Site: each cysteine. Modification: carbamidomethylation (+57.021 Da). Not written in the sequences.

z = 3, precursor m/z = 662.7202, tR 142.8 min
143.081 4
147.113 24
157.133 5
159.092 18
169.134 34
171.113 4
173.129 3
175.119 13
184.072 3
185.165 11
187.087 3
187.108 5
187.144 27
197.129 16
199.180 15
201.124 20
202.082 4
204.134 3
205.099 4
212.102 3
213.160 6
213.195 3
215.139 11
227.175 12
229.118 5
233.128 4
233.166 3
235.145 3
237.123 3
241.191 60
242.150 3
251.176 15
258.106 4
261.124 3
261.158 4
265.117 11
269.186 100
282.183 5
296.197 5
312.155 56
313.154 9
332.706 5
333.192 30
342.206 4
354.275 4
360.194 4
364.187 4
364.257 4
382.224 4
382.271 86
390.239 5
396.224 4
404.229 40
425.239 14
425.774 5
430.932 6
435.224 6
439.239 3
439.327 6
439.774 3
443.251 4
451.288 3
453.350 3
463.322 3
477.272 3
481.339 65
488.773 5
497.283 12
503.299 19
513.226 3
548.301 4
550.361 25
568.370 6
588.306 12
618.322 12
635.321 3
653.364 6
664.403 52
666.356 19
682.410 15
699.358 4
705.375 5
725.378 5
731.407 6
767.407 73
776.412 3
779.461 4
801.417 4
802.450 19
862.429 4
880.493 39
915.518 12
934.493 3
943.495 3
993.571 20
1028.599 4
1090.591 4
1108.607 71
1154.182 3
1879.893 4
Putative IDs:
- (+42.01)-LLIVSNPVDILTYVAWK, probability 0.90
Modifications: acetylation on the N-terminus
Monoisotopic mass: 1985.1238 Da
Precursor error: +7.6 ppm
Intensity explained: 80%
Cleavages seen: 15 of 16
Neutral mass: 1985.139 Da
Fragment assignments: 147.11 is y1, 159.09 is imm W, 169.13 is PV-CO internal, 171.11 is VA internal, 184.07 is SN-H2O internal, 185.17 is IV-CO internal, 187.11 is VS internal, 187.14 is LT-CO internal, 197.13 is PV internal, 199.18 is LI-CO internal, 201.12 is DI-CO internal, 202.08 is SN internal, 212.10 is NP internal, 213.16 is IV internal, 215.14 is LT internal, 227.18 is LI internal, 229.12 is DI internal, 237.12 is TY-CO internal, 241.19 is a2, 251.18 is b2-H2O, 265.12 is TY internal, 269.19 is b2, 312.16 is PVD internal, 333.19 is y2, 354.28 is a3, 364.19 is TYV internal, 364.26 is b3-H2O, 382.27 is b3, 404.23 is y3, 425.24 is PVDI internal, 435.22 is TYVA internal, 443.25 is DILT internal, 463.32 is b4-H2O, 477.27 is LTYV internal, 481.34 is b4, 488.77 is y8-NH3^2, 503.30 is y4, 550.36 is b5-H2O, 568.37 is b5, 664.40 is b6-H2O, 666.36 is y5, 682.41 is b6, 767.41 is y6, 779.46 is b7, 880.49 is y7, 993.57 is b9, 1090.59 is y9-H2O, 1108.61 is y9

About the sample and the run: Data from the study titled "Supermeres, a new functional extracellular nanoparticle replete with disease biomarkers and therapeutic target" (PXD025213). The sample was taken from Homo sapiens. Proteins were digested with trypsin. Fragmentation was carried out by HCD, with Q Exactive Plus as the instrument.